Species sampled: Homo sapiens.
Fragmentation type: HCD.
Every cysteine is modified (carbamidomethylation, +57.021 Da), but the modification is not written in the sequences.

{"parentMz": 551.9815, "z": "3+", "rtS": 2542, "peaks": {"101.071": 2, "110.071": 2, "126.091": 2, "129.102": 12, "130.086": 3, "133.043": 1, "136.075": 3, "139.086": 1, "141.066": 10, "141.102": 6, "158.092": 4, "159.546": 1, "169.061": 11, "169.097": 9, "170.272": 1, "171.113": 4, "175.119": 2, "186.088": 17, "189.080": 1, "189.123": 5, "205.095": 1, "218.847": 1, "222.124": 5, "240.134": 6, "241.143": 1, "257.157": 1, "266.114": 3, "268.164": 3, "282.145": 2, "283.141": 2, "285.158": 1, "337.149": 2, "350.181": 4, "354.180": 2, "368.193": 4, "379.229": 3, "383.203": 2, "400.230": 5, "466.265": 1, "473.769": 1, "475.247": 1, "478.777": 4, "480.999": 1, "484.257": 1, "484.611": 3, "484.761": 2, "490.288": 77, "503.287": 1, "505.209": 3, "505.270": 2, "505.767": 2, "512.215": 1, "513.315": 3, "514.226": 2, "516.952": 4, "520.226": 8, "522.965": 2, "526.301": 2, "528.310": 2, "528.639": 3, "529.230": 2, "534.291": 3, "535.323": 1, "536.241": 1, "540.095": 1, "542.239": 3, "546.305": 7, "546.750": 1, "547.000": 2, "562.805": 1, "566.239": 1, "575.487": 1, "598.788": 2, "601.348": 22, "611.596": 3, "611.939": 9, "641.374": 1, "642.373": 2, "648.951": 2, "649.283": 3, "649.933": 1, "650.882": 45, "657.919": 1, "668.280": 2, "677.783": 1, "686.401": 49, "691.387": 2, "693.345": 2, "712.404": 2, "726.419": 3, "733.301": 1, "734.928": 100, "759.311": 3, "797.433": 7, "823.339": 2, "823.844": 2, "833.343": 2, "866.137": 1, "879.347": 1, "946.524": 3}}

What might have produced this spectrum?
{"ANPAVVRPHAQIPQR": 0.99}

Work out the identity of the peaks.
y13(2+)	734.928
y13(3+)	490.288
y12(2+)	686.401
y11(2+)	650.882
y10(2+)	601.348
b2	186.088
b2-NH3	169.061
internal-PA	169.097
parent-NH3(3+)	546.305
internal-PA-CO	141.102
y3	400.230
internal-AV	171.113
a2	158.092
y8	946.524
y4	513.315
b3-NH3	266.114
y13-NH3(2+)	726.419
internal-PAV	268.164
b4-NH3	337.149
y1	175.119
imm Q	101.071
imm H	110.071
y6	712.404
b4	354.180
y3-NH3	383.203
y11-NH3(2+)	642.373
b3	283.141
b7-NH3	691.387
y4(2+)	257.157
y5	641.374
y8(2+)	473.769
b11-NH3(2+)	562.805